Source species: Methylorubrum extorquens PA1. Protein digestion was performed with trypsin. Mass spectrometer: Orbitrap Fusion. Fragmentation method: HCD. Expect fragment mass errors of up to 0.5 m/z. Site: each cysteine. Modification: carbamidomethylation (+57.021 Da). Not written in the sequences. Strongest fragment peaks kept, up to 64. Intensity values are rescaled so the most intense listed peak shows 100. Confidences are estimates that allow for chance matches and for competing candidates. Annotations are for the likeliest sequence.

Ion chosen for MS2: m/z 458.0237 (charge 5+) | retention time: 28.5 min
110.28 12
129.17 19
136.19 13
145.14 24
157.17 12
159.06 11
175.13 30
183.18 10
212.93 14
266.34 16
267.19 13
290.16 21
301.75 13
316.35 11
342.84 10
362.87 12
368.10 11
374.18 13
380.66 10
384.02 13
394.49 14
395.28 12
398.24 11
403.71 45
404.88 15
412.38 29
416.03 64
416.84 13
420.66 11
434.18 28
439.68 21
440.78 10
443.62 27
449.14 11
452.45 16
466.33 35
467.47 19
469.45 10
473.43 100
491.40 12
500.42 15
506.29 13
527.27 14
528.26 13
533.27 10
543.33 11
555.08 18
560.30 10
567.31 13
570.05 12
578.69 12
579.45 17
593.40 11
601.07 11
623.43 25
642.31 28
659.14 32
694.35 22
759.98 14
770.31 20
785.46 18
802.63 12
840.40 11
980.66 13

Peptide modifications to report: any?
Yes, this peptide has cyclisation to pyroglutamate on the N-terminus.

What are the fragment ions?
{"Imm-Y": 136.19, "y1-H2O": 157.17, "y1": 175.13, "y6 2+": 398.24, "y10 3+": 416.03, "y3": 466.33, "y12 3+": 473.43, "b4": 527.27, "y9 2+": 555.08, "y4": 579.45, "y10 2+": 623.43, "b5": 642.31, "y11 2+": 659.14, "y5": 694.35, "b6": 770.31, "y8": 980.66}

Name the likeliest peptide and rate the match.
  (-17.03)-QYHDDQVTAHKNATDLYKR, 0.99

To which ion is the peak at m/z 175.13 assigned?
m/z 175.13 corresponds to y1, i.e. the last residue (R), charge 1+.

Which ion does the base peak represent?
The signal at m/z 473.43 corresponds to y12 3+, namely the last 12 residues (TAHKNATDLYKR), charge 3+.